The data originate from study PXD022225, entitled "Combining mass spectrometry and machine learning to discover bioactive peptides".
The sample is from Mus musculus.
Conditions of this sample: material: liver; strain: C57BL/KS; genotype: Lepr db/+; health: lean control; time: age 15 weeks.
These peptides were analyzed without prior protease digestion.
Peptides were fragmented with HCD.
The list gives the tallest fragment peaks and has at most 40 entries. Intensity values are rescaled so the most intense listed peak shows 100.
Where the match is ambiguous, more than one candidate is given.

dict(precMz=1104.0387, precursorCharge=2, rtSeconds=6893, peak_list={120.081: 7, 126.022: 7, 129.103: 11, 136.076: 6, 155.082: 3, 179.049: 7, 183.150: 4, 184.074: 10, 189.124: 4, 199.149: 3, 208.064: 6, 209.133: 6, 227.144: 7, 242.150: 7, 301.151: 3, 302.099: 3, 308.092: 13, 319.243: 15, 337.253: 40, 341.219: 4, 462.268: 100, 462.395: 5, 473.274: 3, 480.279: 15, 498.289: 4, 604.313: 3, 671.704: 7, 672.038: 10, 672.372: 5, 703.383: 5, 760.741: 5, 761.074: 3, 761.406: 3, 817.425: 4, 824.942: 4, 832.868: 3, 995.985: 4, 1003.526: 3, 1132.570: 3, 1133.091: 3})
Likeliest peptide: (ac)-SSKKMVNSVEGCADDALAGLVA - 0.90
PTMs: acetylation on the N-terminus | Formula: C91H155N25O34S2 | Explained intensity: 9% | Bond coverage: 8 of 21 | Protein: Triokinase/FMN cyclase (Tkfc, Q8VC30) | Position in protein: 2-23
Explained peaks: y(2) at 189.12, y(4)-H2O at 341.22, b(4) at 473.27, b(5) at 604.31, b(6) at 703.38, b(7) at 817.43, b(16)++ at 832.87, b(9) at 1003.53, b(10) at 1132.57